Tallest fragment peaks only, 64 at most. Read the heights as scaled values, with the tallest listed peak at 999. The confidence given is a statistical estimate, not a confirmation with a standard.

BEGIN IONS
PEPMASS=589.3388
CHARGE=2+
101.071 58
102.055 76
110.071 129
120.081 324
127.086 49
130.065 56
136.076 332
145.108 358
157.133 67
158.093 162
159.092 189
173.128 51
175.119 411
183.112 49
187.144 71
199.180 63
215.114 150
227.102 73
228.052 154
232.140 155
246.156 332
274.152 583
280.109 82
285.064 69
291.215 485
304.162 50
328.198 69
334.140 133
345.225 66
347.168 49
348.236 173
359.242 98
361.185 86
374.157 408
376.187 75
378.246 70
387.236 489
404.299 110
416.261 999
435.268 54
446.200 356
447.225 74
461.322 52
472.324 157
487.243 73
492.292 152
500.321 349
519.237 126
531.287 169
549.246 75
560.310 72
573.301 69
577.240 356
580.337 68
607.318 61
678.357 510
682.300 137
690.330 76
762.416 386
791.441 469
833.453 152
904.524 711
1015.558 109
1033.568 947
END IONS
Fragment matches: y4 416.26 | y8 904.52 | b1 274.15 | y6 678.36 | b2 387.24 | y7 791.44 | y1 175.12 | b5 762.42 | intact tag 145.11 | b3 500.32 | a1 246.16 | immonium F 120.08 | y5 531.29 | y1-NH3 158.09 | a3 472.32 | y2 232.14 | b6 833.45 | y2-NH3 215.11 | internal FDA 334.14 | a2 359.24 | immonium E 102.06 | internal LFD 376.19 | internal LFDA 447.23 | y3-NH3 328.20 | precursor-H2O²⁺ 580.34 | y3 345.23
Peptide candidates:
1. [iTRAQ4plex]-ELLFDAIGR (firm)
PTMs: an iTRAQ 4-plex tag on the N-terminus
Formula: C51[13C]3H88N13[15N]O15
Calculated mass: 1176.6625 Da
Explained intensity: 57%
From protein: DEP domain-containing protein 7 (Depdc7, Q91WS7)
Location: 300-308
Measured neutral mass: 1176.663 Da

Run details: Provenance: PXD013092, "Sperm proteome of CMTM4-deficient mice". Species of origin: Mus musculus. Sample conditions: material: sperm; itraq mix: Cmtm4 knockout and wild type. The digestion used trypsin. What were the spectra measured on? Q Exactive.